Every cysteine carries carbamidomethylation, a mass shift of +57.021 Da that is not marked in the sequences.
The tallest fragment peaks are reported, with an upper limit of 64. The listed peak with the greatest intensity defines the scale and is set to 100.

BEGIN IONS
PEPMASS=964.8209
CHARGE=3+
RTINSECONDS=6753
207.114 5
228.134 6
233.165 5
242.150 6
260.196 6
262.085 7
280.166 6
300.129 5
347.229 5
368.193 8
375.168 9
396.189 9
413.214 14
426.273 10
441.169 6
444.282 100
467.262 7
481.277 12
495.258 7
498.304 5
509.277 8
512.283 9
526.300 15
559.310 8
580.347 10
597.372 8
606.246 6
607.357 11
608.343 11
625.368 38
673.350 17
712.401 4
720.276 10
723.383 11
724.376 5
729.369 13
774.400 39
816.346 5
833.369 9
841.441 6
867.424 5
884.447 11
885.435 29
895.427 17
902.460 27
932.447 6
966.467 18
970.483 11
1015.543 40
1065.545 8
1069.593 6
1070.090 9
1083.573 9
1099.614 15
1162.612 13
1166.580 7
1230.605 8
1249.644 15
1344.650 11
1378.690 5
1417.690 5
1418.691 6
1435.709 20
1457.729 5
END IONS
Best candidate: LGGGQLVSEELM[Oxidation]NLGESFIQTNDPSLK
Confidence: 0.90
Competing matches: -
Chemical formula: C124H202N32O45S
Calculated mass: 2891.4223 Da
Bond coverage: 22 of 26
Stretches of unproven order: L1-G3, G4-Q5, L26-K27
Labelled peaks:
b3	228.134
internal QL	242.150
y2	260.196
internal M[Oxidation]N	262.085
internal GGGQ	300.129
y3	347.229
internal LM[Oxidation]N	375.168
b5-NH3	396.189
b5	413.214
y4-H2O	426.273
y4	444.282
a6	498.304
b6-NH3	509.277
b6	526.300
y5	559.310
a7	597.372
b7-H2O	607.357
b7-NH3	608.343
b7	625.368
y6	673.350
b8	712.401
y7	774.400
b9	841.441
y8-H2O	884.447
y8-NH3	885.435
y8	902.460
b10	970.483
y9	1015.543
b11	1083.573
y10	1162.612
b12	1230.605
y11	1249.644
b13	1344.650
y12	1378.690
y13-H2O	1417.690
y13-NH3	1418.691
y13	1435.709
b14	1457.729

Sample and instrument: The specimen is from Homo sapiens. Sample details: strain: COLO320. Digestion was done with trypsin. The peptide ions were fragmented by HCD.